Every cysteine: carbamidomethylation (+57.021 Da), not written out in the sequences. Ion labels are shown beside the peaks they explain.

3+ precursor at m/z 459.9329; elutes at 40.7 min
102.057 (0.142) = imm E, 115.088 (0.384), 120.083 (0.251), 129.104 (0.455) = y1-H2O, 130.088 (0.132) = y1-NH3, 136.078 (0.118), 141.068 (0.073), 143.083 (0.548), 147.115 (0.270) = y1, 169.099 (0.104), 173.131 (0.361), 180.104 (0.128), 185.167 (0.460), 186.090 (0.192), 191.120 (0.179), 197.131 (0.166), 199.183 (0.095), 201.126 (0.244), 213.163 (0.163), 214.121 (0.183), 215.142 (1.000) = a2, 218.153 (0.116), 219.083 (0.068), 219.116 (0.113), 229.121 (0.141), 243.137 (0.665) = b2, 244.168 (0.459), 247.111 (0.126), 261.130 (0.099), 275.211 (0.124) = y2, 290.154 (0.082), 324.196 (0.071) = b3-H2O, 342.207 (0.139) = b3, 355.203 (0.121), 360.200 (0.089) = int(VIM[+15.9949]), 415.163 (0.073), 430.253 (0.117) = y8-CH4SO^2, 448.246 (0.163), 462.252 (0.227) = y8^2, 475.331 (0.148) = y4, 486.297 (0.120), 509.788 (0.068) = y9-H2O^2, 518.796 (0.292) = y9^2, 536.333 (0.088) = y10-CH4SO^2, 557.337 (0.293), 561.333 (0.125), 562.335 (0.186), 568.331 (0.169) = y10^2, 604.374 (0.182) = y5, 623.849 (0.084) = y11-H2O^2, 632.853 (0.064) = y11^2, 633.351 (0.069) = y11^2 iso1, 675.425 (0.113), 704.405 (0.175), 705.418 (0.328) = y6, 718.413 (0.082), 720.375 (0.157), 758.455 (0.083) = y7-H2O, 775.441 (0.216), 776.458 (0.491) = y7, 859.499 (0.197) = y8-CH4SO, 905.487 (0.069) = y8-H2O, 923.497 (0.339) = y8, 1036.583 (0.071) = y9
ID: LEVIM[+15.9949]ATESLKK, 99%
PTMs: oxidation on M5 | Backbone bonds with an ion: 10 of 11 | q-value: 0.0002 | Source protein: Protein translocase subunit SecA (secA, A0AAW9JZ44) | Residues: 616-627 | Precursor neutral mass: 1376.777 Da | Residues whose order the peaks leave open: S9-L10

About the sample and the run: Sample conditions: material: bacterial cells; medium: meat simulation medium; time: exponential growth phase. Proteolysis: trypsin. For these measurements the instrument was Q Exactive HF-X and fragmentation was done by HCD.